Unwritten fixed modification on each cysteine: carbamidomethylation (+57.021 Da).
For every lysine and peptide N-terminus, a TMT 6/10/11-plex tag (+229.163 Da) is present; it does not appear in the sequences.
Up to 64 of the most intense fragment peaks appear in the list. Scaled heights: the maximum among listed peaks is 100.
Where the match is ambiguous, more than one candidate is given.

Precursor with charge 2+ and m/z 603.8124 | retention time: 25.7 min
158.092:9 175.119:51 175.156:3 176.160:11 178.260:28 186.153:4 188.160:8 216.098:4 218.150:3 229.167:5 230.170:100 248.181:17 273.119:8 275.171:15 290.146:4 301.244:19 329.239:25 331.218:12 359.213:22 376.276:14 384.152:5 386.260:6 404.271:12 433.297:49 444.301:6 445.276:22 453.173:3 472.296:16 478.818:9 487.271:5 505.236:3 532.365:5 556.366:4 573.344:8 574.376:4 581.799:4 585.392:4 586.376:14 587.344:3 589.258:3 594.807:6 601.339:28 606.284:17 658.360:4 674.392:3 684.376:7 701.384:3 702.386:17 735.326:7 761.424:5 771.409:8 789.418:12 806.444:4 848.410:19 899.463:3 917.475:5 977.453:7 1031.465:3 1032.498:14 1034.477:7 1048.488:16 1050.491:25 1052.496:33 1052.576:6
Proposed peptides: {"ELETSQDR": "99%"}
Mods: only the fixed ones
Explained intensity: 49%
Bonds covered: 7 of 7
Protein match: Nucleoprotein TPR (Tpr, A0A8C2MUJ2)
Species: Cricetulus griseus
Order taken from the database: none
Assigned peaks:
  158.092 y1-NH3
  175.119 y1
  230.170 tag ion
  273.119 y2-NH3
  290.146 y2
  331.218 a1
  359.213 b1
  444.301 a2
  472.296 b2
  505.236 y4
  573.344 a3
  589.258 y5-NH3
  594.807 precursor-H2O^2
  601.339 b3
  606.284 y5
  674.392 a4
  684.376 b4-H2O
  702.386 b4
  735.326 y6
  761.424 a5
  771.409 b5-H2O
  789.418 b5
  848.410 y7
  899.463 b6-H2O
  917.475 b6
  1032.498 b7

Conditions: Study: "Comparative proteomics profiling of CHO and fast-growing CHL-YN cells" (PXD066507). The sample is from Cricetulus griseus. Experimental condition: tmt channels: CHO-K1-IgG cells, CHL-YN-IgG cells, lung tissue (triplicates); fraction: 12. Cleaved with trypsin. The instrument was Orbitrap Fusion Lumos, and the fragmentation method was HCD.